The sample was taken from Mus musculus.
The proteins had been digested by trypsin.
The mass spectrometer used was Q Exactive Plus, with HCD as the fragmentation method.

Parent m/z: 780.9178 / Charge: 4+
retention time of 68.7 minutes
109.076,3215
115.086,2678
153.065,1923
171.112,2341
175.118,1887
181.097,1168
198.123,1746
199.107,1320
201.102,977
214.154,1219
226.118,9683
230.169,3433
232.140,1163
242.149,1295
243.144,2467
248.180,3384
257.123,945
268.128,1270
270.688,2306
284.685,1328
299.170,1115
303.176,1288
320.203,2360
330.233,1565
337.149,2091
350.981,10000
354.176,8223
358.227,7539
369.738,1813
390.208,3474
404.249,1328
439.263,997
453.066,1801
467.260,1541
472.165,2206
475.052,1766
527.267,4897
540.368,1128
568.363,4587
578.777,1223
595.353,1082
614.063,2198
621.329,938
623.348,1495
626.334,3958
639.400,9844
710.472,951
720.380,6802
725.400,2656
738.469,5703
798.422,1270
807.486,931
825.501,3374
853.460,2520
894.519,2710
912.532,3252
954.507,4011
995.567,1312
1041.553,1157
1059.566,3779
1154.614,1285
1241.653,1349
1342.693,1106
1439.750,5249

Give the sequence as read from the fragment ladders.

Converting the precursor at m/z 780.9178 (4+) to neutral mass gives 3119.642 Da.

The y ions, taken from the C-terminus, build up from water plus a proton (19.018):
y1 175.118: +156.100 = R
y2 232.140: +57.022 = G
y3 303.176: +71.036 = A
y4 390.208: +87.032 = S
y5 527.267: +137.059 = H
y6 626.334: +99.067 = V
y7 725.400: +99.066 = V
y8 853.460: +128.060 = Q
y9 954.507: +101.047 = T
y11 1154.614: +200.107 = possibly L/I + S, or T + V (order not shown)
y12 1241.653: +87.039 = S
y13 1342.693: +101.040 = T
y14 1439.750: +97.057 = P
What is left from the last y ion to MH+: 1680.90 = a gap (residues unknown)

b series, N-terminal end first, starting from the mass of a proton (1.007):
b1 358.227: +357.220 = Q with the terminal +229.16
b3 568.363: +210.136 = possibly L/I + P (order not shown)
b4 639.400: +71.037 = A
b5 738.469: +99.069 = V
b6 825.501: +87.032 = S
b7 912.532: +87.031 = S
b8 1059.566: +147.034 = M(+15.99)

Given the precursor mass, the b ion at 1059.566 and the y ion at 1439.750 break bonds that are 622.34 apart: a gap (residues unknown)

Putting the steps together: (+229.16)-Q<gap 210.136>AVSSM(+15.99)<gap 622.34>PTS<gap 200.107>TQVVHSAGR. This is not a full sequence.

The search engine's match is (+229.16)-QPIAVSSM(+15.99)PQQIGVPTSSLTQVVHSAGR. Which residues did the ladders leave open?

The gap of 210.136 is PI, calculated 210.137.
The gap of 622.34 is PQQIGV, calculated 622.344.
The gap of 200.107 is SL, calculated 200.116.
Peptide mass: 3119.660 Da (calculated).

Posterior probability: 99%
Matched peaks: 171.11: AV internal; 175.12: y1+; 181.10: PT-H2O internal; 198.12: PQ-CO internal; 199.11: PT internal; 214.15: QI-CO internal; 226.12: PQ internal; 230.17: cleaved tag; 232.14: y2+; 242.15: QI internal; 257.12: QQ internal; 299.17: QIG internal; 303.18: y3+; 330.23: a1+; 354.18: PQQ internal; 358.23: b1+; 390.21: y4+; 467.26: PQQI internal; 527.27: y5+; 540.37: a3+; 568.36: b3+; 621.33: y12++; 623.35: PQQIGV internal; 626.33: y6+; 639.40: b4+; 710.47: a5+; 720.38: y14++; 725.40: y7+; 738.47: b5+; 798.42: y16++; 807.49: b6-H2O+; 825.50: b6+; 853.46: y8+; 894.52: b7-H2O+; 912.53: b7+; 954.51: y9+; 995.57: b8-CH4SO+; 1041.55: b8-H2O+; 1059.57: b8+; 1154.61: y11+; 1241.65: y12+; 1342.69: y13+; 1439.75: y14+